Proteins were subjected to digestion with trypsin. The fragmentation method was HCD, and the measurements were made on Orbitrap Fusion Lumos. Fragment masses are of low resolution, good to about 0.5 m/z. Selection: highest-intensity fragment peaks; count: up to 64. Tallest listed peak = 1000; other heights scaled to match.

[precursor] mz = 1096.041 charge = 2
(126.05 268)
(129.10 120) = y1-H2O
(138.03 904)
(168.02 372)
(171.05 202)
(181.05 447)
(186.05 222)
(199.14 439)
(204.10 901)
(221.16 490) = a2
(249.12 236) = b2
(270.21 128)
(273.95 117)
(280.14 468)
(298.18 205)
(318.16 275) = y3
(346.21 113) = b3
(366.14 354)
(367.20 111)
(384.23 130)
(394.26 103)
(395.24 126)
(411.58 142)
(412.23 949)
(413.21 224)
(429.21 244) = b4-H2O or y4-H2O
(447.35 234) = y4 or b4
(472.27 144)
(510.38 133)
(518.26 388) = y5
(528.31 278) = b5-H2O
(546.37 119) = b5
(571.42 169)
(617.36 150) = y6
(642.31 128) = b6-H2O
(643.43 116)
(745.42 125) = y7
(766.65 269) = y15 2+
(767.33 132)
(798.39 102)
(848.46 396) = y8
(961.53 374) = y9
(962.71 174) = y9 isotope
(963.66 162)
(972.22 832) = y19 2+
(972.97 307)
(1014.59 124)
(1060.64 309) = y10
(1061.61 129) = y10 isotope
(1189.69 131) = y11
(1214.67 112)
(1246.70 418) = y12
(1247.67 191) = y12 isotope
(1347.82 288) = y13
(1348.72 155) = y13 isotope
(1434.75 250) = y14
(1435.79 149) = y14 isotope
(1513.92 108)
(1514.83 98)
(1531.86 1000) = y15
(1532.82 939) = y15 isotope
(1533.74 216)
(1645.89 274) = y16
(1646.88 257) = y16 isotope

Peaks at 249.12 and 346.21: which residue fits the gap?
With a residue mass of 97.05, proline (P) matches the gap of 97.09.

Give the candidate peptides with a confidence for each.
{"TFPTVNPSTGEVICQVAEGNK": "secure"}

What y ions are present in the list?
y3, y5, y6, y7, y8, y9, y10, y11, y12, y13, y14, y15, y16 and y19.

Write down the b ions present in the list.
b2, b3 and b5.